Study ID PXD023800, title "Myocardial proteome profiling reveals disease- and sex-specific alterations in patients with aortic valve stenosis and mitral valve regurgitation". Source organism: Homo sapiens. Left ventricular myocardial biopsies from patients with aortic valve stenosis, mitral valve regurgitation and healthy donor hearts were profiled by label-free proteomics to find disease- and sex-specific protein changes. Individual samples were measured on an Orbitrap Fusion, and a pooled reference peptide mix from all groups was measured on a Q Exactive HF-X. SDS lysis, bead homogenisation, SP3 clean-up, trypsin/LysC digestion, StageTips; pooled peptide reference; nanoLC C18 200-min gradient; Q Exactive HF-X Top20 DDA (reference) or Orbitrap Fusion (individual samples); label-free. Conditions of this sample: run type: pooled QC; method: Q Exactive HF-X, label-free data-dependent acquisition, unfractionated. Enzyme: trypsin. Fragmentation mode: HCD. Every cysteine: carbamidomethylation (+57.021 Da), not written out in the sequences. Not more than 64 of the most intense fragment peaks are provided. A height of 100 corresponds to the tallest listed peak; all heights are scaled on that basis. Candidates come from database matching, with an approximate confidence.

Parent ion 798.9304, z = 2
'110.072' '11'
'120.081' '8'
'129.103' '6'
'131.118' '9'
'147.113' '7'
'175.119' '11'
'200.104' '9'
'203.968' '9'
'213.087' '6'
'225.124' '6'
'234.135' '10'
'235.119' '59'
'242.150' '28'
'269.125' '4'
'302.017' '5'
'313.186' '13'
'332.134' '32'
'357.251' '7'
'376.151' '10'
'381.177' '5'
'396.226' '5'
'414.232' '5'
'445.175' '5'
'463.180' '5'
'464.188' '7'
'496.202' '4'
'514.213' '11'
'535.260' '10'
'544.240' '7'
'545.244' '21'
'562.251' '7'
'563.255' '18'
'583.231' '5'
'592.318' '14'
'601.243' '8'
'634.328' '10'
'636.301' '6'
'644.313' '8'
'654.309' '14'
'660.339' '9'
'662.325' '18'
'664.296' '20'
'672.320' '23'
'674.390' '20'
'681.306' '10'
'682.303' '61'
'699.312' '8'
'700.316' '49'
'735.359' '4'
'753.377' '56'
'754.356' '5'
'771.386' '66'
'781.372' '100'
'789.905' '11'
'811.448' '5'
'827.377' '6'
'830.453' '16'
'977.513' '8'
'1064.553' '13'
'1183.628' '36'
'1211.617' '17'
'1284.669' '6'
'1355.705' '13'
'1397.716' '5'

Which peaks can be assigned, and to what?
147.113 (y1 +K); 357.251 (y3 +PL); 674.390 (y6 +PGY); 811.448 (y7 +H); 1183.628 (y10 +PQF); 592.318 (y10 2+); 1284.669 (y11 +T); 1355.705 (y12 +A); 242.150 (b2 +LQ); 313.186 (b3 +A); 414.232 (b4 +T); 129.103 (y1-H2O); 634.328 (y11-NH3 2+); 225.124 (b2-NH3); 396.226 (b4-H2O); 660.339 (b12-H2O 2+); 110.072 (imm H); 120.081 (imm F)

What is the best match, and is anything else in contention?
LQATPQFHPGYPLK (prob. 99%)

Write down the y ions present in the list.
y1, y3, y6, y7, y10, y11 and y12.

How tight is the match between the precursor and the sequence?
By calculation the m/z is 798.9303, which means an error of +0.1 ppm.

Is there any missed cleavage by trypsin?
No site was missed.